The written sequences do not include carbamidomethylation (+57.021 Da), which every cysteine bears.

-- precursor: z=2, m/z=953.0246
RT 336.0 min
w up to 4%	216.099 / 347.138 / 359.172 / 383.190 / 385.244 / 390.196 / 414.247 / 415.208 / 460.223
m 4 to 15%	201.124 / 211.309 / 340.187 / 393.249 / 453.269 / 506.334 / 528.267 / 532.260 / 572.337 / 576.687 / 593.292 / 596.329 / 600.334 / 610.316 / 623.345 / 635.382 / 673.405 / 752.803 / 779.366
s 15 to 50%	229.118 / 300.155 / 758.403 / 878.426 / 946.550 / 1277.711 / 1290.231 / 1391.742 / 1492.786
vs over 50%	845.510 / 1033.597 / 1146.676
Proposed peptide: VEALTNMISTPIELFVK
ID confidence: 99%
Alternative assignments: none close
Modifications: none
Intensity explained: 76%
From protein: Dense-granule antigen DG32 (BN1205_052910, B9PYT2)
Taxon: Toxoplasma gondii
Neutral mass: 1904.035 Da
Peak assignments: 1033.597 -> y9; 845.510 -> y7; 1146.676 -> y10; 1391.742 -> y12; 1277.711 -> y11; 300.155 -> b3; 946.550 -> y8; 1492.786 -> y13; 229.118 -> b2; 453.269 -> internal-PIEL; 635.382 -> y5; 393.249 -> y3; 506.334 -> y4; 340.187 -> internal-PIE; 610.316 -> b6-H2O; 201.124 -> a2; 359.172 -> internal-NMI; 460.223 -> internal-LTNM; 347.138 -> internal-TNM; 216.099 -> internal-TN

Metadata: Organisms in this study: Homo sapiens and Toxoplasma gondii RH. Sample details: strain: RH AP2XII-1 mAID / AP2XI-2 mAID; material: infected human foreskin fibroblast cells; genotype: AP2XII-1 and AP2XI-2 conditional double knockdown (auxin-inducible degron); treatment: indole-3-acetic acid (AP2 depletion); time: 48 h; medium: DMEM with 10% fetal bovine serum. Proteolysis was carried out with trypsin. Which instrument? Q Exactive HF.